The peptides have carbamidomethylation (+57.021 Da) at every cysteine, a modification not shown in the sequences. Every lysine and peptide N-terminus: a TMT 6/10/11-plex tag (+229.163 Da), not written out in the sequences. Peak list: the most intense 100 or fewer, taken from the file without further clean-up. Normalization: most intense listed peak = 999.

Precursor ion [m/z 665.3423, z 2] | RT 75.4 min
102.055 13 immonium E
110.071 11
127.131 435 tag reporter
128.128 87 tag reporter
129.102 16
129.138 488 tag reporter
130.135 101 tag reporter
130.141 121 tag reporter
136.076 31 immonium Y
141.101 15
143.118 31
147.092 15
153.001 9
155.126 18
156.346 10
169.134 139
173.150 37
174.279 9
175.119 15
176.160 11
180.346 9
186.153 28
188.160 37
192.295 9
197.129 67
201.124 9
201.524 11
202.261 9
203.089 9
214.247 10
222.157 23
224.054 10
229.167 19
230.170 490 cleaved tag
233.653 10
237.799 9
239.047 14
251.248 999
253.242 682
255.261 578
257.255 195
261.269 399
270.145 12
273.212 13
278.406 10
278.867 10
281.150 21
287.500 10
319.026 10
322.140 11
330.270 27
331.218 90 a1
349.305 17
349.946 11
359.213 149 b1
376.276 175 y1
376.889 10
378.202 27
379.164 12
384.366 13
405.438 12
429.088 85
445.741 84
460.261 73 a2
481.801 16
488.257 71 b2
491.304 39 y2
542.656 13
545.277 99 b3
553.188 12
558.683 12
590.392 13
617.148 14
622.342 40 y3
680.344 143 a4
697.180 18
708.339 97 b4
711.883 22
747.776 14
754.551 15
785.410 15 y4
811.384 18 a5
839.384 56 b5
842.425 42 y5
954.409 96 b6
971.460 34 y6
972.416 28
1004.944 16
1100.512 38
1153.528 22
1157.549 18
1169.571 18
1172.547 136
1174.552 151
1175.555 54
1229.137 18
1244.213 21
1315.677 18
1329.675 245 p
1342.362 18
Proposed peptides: {"EEGYMDK": 0.99}
Elemental formula: C52[13C]8H94N10[15N]2O19S; Calculated mass: 1328.6688 Da; Bond coverage: 6 of 6; Protein: Crystallin, zeta (quinone reductase) (A0A3Q2G0L5); Neutral mass: 1328.670 Da; Stretches of unproven order: none

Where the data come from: Material from Cyprinodon variegatus was analysed. Experimental condition: run type: fraction series; material: liver; sex: male; TMT mix: 5 ethinyl estradiol 100 ng/L pools and 5 solvent control (DMSO) pools; time: 7 days exposure. The digesting enzyme was trypsin. The instrument was LTQ Orbitrap Elite.